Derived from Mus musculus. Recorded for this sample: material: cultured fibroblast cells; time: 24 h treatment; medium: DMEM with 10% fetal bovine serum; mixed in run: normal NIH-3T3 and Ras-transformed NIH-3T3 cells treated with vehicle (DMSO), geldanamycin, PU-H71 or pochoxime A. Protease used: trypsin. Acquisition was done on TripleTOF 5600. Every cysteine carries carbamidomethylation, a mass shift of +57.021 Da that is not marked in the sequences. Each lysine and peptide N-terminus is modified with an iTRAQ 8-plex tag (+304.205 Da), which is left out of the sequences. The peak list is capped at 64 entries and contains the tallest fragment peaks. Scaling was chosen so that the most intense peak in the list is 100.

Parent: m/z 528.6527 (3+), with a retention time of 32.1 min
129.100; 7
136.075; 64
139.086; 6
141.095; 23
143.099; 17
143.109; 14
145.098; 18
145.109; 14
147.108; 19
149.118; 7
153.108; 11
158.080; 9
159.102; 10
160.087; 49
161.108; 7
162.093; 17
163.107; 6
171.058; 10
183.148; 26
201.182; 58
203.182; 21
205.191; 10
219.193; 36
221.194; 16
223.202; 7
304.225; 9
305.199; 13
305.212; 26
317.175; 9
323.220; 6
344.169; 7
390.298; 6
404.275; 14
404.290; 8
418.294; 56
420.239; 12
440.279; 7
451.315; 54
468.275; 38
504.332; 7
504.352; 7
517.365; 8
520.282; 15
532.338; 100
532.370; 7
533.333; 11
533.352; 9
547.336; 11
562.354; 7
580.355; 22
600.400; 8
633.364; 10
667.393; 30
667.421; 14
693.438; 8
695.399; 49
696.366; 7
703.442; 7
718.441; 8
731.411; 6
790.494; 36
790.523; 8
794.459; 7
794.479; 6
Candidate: LNYVPLEK
Probability: 99%
Modified residues: only the fixed ones; Precursor error: -11.4 ppm; Protein's organism: Mus musculus; Precursor neutral mass: 1582.936 Da; Stretches of unproven order: none
Peak assignments: 136.075 -> imm. Y, 305.212 -> tag ion, 390.298 -> a1, 418.294 -> b1, 451.315 -> y1, 504.332 -> a2, 532.338 -> b2, 562.354 -> y2-18, 580.355 -> y2, 667.393 -> a3, 693.438 -> y3, 695.399 -> b3, 790.494 -> y4, 794.479 -> b4